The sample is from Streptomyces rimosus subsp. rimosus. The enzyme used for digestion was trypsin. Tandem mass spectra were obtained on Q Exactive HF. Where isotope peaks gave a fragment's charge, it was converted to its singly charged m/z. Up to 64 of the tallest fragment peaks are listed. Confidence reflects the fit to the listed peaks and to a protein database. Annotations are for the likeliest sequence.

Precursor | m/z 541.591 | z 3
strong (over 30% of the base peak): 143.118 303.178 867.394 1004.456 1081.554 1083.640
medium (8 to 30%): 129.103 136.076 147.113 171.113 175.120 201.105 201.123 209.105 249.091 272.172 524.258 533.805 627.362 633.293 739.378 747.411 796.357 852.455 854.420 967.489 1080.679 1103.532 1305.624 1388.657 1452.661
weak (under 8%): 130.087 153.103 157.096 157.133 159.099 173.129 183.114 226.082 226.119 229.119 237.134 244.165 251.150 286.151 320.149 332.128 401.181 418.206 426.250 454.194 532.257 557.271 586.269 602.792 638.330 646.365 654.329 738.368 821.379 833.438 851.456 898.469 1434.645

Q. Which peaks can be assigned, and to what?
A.
a2: 143.118
y2: 303.178
y8: 1004.456
y7: 867.394
y6: 796.357
y1: 175.120
b2: 171.113
y5: 633.293
y12-CH4SO: 1388.657
y12: 1452.661
HA internal: 209.105
M(ox)T internal: 249.091
y9: 1103.532
y11: 1305.624
TV internal: 201.123
imm(Y): 136.076
b7-H2O: 738.368
b2-H2O: 153.103
TV-H2O internal: 183.114
TV-CO internal: 173.129
y3: 418.206
y12-H2O: 1434.645
b4-H2O: 401.181
VH internal: 237.134
y2-NH3: 286.151
y4: 532.257
y10²⁺: 602.792

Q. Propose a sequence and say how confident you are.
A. GLM(ox)TTVHAYTNDQR
Match probability: 0.99

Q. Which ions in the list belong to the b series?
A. b2.

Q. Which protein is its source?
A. Glyceraldehyde-3-phosphate dehydrogenase 2 (gap2, A0ABY3Z951), residues 174 to 187.

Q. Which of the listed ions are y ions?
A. y1, y2, y3, y4, y5, y6, y7, y8, y9, y10, y11 and y12.

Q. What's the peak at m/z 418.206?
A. The annotation at m/z 418.206 is y3, which stands for the last 3 residues (DQR), charge 1+.